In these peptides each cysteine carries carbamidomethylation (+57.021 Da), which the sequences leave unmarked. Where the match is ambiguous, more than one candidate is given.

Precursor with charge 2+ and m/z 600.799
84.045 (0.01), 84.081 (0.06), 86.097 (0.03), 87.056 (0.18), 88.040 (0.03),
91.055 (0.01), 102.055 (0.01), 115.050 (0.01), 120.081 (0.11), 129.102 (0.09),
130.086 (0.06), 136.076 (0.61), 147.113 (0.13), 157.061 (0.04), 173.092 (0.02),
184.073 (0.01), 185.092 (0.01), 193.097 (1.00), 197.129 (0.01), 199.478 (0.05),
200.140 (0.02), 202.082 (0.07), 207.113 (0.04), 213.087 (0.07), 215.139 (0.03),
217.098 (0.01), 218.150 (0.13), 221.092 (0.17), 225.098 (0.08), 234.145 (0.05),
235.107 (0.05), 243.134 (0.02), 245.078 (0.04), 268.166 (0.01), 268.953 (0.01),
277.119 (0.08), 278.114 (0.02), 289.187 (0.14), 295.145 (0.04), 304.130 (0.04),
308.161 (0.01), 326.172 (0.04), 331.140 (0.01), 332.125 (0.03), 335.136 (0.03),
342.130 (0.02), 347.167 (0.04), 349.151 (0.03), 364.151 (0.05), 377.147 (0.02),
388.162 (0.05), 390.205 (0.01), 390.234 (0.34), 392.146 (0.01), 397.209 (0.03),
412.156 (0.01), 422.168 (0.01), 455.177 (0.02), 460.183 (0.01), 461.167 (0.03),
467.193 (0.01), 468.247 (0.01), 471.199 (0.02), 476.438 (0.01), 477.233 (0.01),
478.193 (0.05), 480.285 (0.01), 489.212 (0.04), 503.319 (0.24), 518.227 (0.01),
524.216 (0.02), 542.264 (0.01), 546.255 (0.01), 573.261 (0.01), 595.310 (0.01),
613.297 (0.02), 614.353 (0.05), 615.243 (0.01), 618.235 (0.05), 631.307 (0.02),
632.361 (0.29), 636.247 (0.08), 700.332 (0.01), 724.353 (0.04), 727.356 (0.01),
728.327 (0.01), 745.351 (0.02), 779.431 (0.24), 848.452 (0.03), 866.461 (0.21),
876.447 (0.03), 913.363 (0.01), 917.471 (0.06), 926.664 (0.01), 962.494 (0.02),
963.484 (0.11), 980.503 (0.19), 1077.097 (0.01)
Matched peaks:
193.097: a2
136.076: imm Y
390.234: y4
632.361: y6
503.319: y5
779.431: y7
866.461: y8
980.503: y9
87.056: imm N
221.092: b2
289.187: y3
147.113: y1
218.150: y2
963.484: y9-17
120.081: imm F
129.102: y1-18
277.119: internal-FE
202.082: internal-NS
84.081: imm K-17
130.086: y1-17
235.107: internal-SF
614.353: y6-18
478.193: internal-NSFE
364.151: internal-SFE
207.113: internal-SF-28
86.097: imm L/I
335.136: b3
349.151: internal-NSF
848.452: y8-18
215.139: internal-IT
962.494: y9-18
200.140: y2-18
278.114: internal-YN
173.092: internal-TA
243.134: internal-EI
217.098: internal-SF-18
331.140: internal-NSF-18
390.205: internal-FEI
102.055: imm E
477.233: internal-SFEI
422.168: b4
184.073: internal-NS-18
197.129: internal-IT-18
84.045: imm E-18
Best hit: GYNSFEITAAK
Assignment confidence: 99%
Alternative assignments: none in contention
PTMs: none | Cleavages seen: 9 of 10 | Protein: Flagellar filament outer layer protein FlaA (FUT82_03555, A0A0B7GZY4) | Location: 116-126
Probable co-eluting peptide: SHYTM(ox)PDEVEDFVSK [z=3] - b2 225.098, y2 234.145, b3 388.162, y4 480.285, b4 489.212, y5 595.310, b5 636.247, y6 724.353

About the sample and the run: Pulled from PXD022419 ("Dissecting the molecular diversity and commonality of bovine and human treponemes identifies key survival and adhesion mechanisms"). Digest: trypsin. Acquisition was done on Q Exactive.